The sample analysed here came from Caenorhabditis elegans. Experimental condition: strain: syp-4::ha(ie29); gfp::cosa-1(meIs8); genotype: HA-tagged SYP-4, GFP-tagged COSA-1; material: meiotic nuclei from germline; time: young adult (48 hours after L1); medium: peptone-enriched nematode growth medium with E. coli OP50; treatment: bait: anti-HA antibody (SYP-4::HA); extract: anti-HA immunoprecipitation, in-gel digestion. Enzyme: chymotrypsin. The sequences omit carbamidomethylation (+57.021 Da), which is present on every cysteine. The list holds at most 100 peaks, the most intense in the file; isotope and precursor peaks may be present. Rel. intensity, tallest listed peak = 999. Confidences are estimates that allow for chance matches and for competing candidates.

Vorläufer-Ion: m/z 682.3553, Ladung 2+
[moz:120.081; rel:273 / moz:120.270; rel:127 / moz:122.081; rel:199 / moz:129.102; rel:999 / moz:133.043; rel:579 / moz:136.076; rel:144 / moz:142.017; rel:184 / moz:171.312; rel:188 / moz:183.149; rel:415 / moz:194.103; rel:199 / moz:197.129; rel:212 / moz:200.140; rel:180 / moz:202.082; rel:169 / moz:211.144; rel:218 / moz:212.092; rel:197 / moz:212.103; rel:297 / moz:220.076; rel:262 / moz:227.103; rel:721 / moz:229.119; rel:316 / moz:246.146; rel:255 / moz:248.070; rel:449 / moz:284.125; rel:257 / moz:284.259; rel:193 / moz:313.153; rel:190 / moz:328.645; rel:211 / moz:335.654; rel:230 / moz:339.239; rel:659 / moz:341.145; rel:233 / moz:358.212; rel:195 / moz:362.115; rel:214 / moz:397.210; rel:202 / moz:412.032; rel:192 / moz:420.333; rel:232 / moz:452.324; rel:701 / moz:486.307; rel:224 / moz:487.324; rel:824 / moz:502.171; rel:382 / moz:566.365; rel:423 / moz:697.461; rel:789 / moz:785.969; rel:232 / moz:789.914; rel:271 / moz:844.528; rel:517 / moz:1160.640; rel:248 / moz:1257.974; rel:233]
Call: CSNGTFPIKINL [very high, 99%]
PTMs: only the fixed ones
Monoisotopic mass: 1362.6966 Da
Precursor error: -0.4 ppm
Backbone bonds with an ion: 6 of 11
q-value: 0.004
Protein match: Eukaryotic translation initiation factor 2 subunit 1 (eif-2alpha, Q9BKU3)
Position in protein: 214-225
Protein's organism: Caenorhabditis elegans
Precursor neutral mass: 1362.696 Da
Order taken from the database: C1-S2, G4-T5, P7-I8, K9-I10, N11-L12
Labelled peaks: y2 = 246.146 | y4 = 487.324 | y6 = 697.461 | y7 = 844.528 | b2 = 248.070 | b3 = 362.115 | y2-NH3 = 229.119 | b5-H2O = 502.171 | a1 = 133.043 | a2 = 220.076 | internal PIK = 339.239 | internal FPI = 358.212 | internal PIKI = 452.324 | internal FPIK = 486.307 | internal PIKIN = 566.365 | imm F = 120.081